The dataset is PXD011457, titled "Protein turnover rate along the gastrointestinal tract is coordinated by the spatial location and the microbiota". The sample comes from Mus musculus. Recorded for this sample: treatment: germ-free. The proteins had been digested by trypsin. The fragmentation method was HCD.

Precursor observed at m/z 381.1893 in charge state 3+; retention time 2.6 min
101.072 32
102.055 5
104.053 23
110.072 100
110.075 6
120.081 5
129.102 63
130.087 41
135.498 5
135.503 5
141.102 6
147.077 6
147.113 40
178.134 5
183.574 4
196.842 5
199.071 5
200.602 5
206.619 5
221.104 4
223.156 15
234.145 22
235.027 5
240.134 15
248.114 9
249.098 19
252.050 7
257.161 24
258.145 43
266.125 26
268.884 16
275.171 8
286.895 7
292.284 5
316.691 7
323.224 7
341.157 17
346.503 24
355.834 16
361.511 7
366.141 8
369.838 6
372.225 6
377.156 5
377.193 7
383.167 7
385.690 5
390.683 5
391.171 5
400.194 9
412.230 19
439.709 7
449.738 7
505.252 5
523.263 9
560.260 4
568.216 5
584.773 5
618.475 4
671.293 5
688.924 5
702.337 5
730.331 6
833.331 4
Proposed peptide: NERMAQHQK (99%)
Modifications: none | Molecular formula: C45H76N18O15S | Theoretical neutral mass: 1140.5458 Da | Bond coverage: 6 of 8 | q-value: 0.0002 | Protein match: STE20-like serine/threonine-protein kinase (Slk, O54988) | Residues: 1116-1124 | Observed mass: 1140.546 Da | Stretches of unproven order: N1-E2, A5-Q6
Assignments:
- immonium Q, 101.072
- immonium E, 102.055
- immonium M, 104.053
- immonium H, 110.072
- y1-H2O, 129.102
- y1-NH3, 130.087
- y1, 147.113
- b3^2+, 200.602
- y3^2+, 206.619
- y2-H2O, 257.161
- y2-NH3, 258.145
- b4^2+, 266.125
- y2, 275.171
- b3-NH3, 383.167
- b3, 400.194
- y3, 412.230
- y7^2+, 449.738
- y8-H2O^2+, 505.252
- y4-NH3, 523.263
- a6, 702.337
- b6, 730.331